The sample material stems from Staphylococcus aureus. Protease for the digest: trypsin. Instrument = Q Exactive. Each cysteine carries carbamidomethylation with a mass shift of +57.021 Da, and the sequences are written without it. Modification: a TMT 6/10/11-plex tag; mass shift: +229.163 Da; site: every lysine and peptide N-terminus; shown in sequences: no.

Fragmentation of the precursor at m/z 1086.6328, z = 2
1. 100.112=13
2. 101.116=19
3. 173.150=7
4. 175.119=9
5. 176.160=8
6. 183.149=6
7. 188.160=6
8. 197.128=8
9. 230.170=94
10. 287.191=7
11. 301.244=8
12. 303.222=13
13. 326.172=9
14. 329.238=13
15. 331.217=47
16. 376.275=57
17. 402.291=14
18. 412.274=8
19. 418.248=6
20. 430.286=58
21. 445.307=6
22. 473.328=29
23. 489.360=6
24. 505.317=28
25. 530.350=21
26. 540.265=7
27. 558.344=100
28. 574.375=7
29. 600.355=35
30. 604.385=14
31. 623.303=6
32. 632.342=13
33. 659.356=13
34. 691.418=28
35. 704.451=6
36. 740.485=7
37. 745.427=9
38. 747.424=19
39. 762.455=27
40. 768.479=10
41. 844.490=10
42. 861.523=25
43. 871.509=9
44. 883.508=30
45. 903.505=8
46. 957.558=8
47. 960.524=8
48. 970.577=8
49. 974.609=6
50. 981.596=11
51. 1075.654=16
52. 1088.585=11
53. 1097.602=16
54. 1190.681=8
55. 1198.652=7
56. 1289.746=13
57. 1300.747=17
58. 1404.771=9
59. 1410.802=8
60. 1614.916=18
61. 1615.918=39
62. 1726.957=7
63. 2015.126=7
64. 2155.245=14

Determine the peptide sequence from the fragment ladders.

With a charge of 2+, the precursor at m/z 1086.6328 amounts to 2171.251 Da as a neutral molecule.

For the y series, read from the C-terminus and start from water plus a proton (19.018):
y1 376.275: +357.257 = K(+229.16)
y2 505.317: +129.042 = E
y3 604.385: +99.068 = V
y4 691.418: +87.033 = S
y5 762.455: +71.037 = A
y6 861.523: +99.068 = V
y7 974.609: +113.086 = L/I
y8 1075.654: +101.045 = T
y9 1190.681: +115.027 = D
y10 1289.746: +99.065 = V
y11 1404.771: +115.025 = D
y13 1614.916: +210.145 = possibly L/I + P (order not shown)
Last y ion to MH+: 557.34 = an unread stretch

b ladder from the N-terminus, baseline proton = 1.007:
b1 331.217: +330.210 = T with the terminal +229.16
b2 430.286: +99.069 = V
b3 558.344: +128.058 = Q
b5 768.479: +210.135 = possibly L/I + P (order not shown)
b6 883.508: +115.029 = D
b8 1097.602: +214.094 = possibly D + V (order not shown)
b9 1198.652: +101.050 = T
b11 1410.802: +212.150 = possibly L/I + V (order not shown)

Reading, N- to C-terminus: TVQ[210.135 Da]DVDTLVASVEK (unresolved stretches are given as masses). L = Leu or Ile.

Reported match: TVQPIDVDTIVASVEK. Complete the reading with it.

- PI: calculated 210.137, observed 210.135
The peptide's calculated mass is 2171.245 Da.

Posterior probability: 0.99
Annotation:
376.275,y1 +K
505.317,y2 +E
604.385,y3 +V
691.418,y4 +S
762.455,y5 +A
861.523,y6 +V
974.609,y7 +I
1075.654,y8 +T
1190.681,y9 +D
1289.746,y10 +V
1404.771,y11 +D
1614.916,y13 +PI
331.217,b1 +T
430.286,b2 +V
558.344,b3 +Q
768.479,b5 +PI
883.508,b6 +D
1097.602,b8 +VD
1198.652,b9 +T
1410.802,b11 +IV
745.427,y5-NH3
844.490,y6-NH3
412.274,b2-H2O
303.222,a1
402.291,a2
530.350,a3
740.485,a5
326.172,int(PID)
540.265,int(PIDVD)
230.170,whole tag